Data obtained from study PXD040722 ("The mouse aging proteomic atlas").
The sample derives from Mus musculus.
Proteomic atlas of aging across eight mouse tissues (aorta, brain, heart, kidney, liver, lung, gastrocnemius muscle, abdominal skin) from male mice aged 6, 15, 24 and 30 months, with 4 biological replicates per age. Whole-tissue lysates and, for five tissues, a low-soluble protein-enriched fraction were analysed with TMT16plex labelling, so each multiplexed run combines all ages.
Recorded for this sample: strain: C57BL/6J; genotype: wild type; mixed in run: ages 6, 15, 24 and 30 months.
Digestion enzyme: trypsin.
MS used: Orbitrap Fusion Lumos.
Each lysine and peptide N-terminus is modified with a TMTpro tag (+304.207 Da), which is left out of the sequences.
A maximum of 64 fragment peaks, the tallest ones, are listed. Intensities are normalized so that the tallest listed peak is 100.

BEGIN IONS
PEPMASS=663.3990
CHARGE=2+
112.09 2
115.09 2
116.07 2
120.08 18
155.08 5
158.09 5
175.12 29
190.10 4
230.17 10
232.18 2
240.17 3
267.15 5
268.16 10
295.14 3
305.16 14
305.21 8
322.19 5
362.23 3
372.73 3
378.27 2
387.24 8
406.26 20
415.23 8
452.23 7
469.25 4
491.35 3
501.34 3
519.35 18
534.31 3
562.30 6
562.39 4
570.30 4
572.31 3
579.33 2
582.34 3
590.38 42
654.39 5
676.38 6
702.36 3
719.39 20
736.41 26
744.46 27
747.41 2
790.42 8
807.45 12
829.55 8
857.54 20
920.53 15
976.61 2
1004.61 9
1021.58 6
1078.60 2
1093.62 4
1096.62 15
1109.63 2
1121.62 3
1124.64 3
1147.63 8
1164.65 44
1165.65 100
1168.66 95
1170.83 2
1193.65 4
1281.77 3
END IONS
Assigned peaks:
y_1 +R: 175.12
y_2 +F: 322.19
y_3 +F: 469.25
y_4 +L: 582.34
y_6 +PG: 736.41
y_7 +A: 807.45
y_8 +L: 920.53
b_1 +T: 406.26
b_2 +L: 519.35
b_3 +A: 590.38
b_5 +PG: 744.46
b_6 +L: 857.54
b_7 +F: 1004.61
y_1-NH3: 158.09
y_2-NH3: 305.16
y_3-NH3: 452.23
y_6-NH3: 719.39
y_7-NH3: 790.42
b_2-H2O: 501.34
a_1: 378.27
a_2: 491.35
a_3: 562.39
a_6: 829.55
a_7: 976.61
precursor-H2O++: 654.39
int PG: 155.08
int FF-CO: 267.15
int PGL: 268.16
int FF: 295.14
int PGLF: 415.23
int PGLFF: 562.30
imm(R-NH3): 112.09
imm(F): 120.08
tag ion: 305.21
Peptide candidates:
1. TLAPGLFFR: high
Calculated mass: 1324.7828 Da | Explained intensity: 52% | Backbone bonds with an ion: 7 of 8 | Source protein: Dehydrogenase/reductase SDR family member 7B (Dhrs7b, Q99J47) | Protein's organism: Mus musculus | Measured neutral mass: 1324.783 Da